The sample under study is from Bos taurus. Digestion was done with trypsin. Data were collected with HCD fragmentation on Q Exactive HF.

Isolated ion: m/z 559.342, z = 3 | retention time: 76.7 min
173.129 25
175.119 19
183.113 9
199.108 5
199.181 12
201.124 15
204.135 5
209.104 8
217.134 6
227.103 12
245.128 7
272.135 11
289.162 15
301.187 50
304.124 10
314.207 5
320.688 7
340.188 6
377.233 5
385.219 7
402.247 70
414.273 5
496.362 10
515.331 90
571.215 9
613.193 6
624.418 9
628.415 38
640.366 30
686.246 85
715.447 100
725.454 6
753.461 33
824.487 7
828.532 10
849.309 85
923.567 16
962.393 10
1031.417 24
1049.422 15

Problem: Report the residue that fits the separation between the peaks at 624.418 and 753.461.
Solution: They sit 129.043 apart, and that matches glutamate (E) (residue mass 129.043).

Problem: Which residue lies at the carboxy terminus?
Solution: That is lysine (K).

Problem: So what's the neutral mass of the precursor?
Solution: Evaluating 3 × (m/z − 1.00728) gives 1675.004 Da.

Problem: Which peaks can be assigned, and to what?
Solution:
204.135 y2+
301.187 y3+
320.688 y6++
377.233 b6++
414.273 y4+
496.362 b4+
624.418 b5+
640.366 y6+
753.461 b6+
824.487 y8+
923.567 b8+

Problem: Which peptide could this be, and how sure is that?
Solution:
* RLLLQEVALPEIPGK [99%]

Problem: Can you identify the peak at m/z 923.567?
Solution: At m/z 923.567: b8+, corresponding to the first 8 residues (RLLLQEVA), charge 1+.

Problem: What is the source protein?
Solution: Pregnancy zone protein (LOC506828, F1MJK3), residues 1311 to 1325.

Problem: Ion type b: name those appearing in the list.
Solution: b4, b5, b6 and b8.